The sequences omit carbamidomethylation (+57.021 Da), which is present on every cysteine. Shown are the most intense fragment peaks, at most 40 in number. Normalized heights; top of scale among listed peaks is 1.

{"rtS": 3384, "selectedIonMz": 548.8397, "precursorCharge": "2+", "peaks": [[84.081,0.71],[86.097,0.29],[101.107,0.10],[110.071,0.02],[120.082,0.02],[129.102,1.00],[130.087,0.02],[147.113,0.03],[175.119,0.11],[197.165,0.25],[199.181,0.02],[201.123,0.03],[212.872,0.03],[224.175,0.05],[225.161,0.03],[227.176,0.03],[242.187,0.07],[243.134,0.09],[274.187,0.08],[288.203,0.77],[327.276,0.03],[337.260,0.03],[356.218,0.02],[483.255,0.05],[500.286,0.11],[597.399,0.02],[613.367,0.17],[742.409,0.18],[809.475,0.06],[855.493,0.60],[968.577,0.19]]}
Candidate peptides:
1. KILELPDLR (99%)
Modified residues: none
Elemental formula: C50H89N13O14
Calculated monoisotopic mass: 1095.6652 Da
Fragment assignments:
* 84.081 = imm(K-17)
* 86.097 = imm(L/I)
* 101.107 = a1
* 175.119 = y1
* 199.181 = int IL-28
* 224.175 = b2-18
* 225.161 = b2-17
* 227.176 = int IL
* 242.187 = b2
* 243.134 = int LE
* 288.203 = y2
* 327.276 = a3
* 337.260 = b3-18
* 356.218 = int ILE
* 483.255 = y4-17
* 500.286 = y4
* 597.399 = b5
* 613.367 = y5
* 742.409 = y6
* 809.475 = b7
* 855.493 = y7
* 968.577 = y8

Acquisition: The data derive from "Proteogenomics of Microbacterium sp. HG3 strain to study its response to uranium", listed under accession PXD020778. The sample was taken from Microbacterium sp. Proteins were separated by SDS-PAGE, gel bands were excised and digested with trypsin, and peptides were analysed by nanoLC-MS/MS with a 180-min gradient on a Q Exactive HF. Recorded for this sample: strain: HG3. The peptides come from proteins digested with trypsin. The data come from Q Exactive HF.